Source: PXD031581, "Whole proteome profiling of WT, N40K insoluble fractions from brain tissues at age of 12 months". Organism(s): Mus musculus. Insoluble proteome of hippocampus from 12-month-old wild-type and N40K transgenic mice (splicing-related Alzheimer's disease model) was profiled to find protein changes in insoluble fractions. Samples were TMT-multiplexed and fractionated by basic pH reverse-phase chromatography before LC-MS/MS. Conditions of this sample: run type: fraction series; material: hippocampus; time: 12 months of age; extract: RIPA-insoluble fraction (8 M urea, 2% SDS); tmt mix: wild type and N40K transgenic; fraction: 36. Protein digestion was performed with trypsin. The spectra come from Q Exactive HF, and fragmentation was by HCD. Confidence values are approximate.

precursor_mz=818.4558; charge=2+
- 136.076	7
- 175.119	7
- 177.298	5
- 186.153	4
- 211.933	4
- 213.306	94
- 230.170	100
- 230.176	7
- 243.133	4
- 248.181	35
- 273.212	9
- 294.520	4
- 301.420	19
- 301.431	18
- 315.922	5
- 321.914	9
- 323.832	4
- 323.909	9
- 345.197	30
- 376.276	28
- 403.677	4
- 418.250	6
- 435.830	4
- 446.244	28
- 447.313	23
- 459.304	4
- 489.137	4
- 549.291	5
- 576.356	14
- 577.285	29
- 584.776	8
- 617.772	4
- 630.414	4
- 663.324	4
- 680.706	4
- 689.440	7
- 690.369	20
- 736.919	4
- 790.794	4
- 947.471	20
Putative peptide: [TMT6plex]-DTMLQELEAK[TMT6plex]
Certainty: very strong, 99%
Other possibilities: none
Mods: a TMT 6/10/11-plex tag on the N-terminus and a TMT 6/10/11-plex tag on K10 | Molecular formula: C65[13C]8H124N14[15N]2O23S | Intensity explained: 51% | Backbone bonds with an ion: 8 of 9 | From protein: GRIP and coiled-coil domain-containing protein 2 (Gcc2, Q8CHG3) | Organism: Mus musculus | Stretches of unproven order: Q5-E6
Fragment ions: 230.170 is cleaved tag | 345.197 is b1 | 376.276 is y1 | 418.250 is a2 | 446.244 is b2 | 447.313 is y2 | 549.291 is a3 | 576.356 is y3 | 577.285 is b3 | 689.440 is y4 | 690.369 is b4 | 947.471 is b6